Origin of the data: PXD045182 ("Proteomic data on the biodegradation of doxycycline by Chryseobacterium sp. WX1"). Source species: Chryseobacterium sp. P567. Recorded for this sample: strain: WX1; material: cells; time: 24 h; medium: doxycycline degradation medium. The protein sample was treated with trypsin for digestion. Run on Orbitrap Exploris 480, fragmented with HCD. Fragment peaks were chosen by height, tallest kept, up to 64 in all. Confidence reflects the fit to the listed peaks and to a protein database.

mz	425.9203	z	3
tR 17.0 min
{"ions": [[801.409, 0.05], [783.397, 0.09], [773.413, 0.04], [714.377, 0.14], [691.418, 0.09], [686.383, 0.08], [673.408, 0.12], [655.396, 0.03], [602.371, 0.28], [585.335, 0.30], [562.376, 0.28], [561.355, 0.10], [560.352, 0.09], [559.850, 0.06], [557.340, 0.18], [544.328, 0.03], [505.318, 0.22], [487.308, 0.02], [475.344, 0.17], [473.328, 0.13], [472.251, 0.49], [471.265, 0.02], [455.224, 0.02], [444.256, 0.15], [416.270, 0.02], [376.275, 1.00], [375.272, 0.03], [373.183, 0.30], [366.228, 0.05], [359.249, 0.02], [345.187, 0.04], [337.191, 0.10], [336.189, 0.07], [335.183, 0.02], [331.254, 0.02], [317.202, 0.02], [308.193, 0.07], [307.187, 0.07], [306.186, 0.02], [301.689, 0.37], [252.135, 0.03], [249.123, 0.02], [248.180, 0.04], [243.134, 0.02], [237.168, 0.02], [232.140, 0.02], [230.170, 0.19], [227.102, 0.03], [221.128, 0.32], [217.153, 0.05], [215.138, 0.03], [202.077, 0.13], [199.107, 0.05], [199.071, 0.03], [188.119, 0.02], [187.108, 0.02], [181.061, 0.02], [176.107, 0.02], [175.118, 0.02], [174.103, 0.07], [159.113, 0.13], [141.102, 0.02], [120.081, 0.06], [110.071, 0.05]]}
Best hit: RSEVLESVK(+229.16) (near certain)
Mods: a TMT 6/10/11-plex tag on K9 | Monoisotopic mass: 1274.7397 Da | Precursor error: -0.5 ppm | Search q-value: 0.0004 | Precursor neutral mass: 1274.739 Da | Order taken from the database: R1-E3
Fragment annotation: 159.113 int SV-CO, 187.108 int SV, 215.138 int LE-CO, 230.170 whole tag, 243.134 int LE, 345.187 a3, 359.249 y1-NH3, 373.183 b3, 376.275 y1, 444.256 a4, 455.224 b4-NH3, 472.251 b4, 475.344 y2, 557.340 a5, 562.376 y3, 585.335 b5, 673.408 y4-H2O, 686.383 a6, 691.418 y4, 714.377 b6, 773.413 a7, 783.397 b7-H2O, 801.409 b7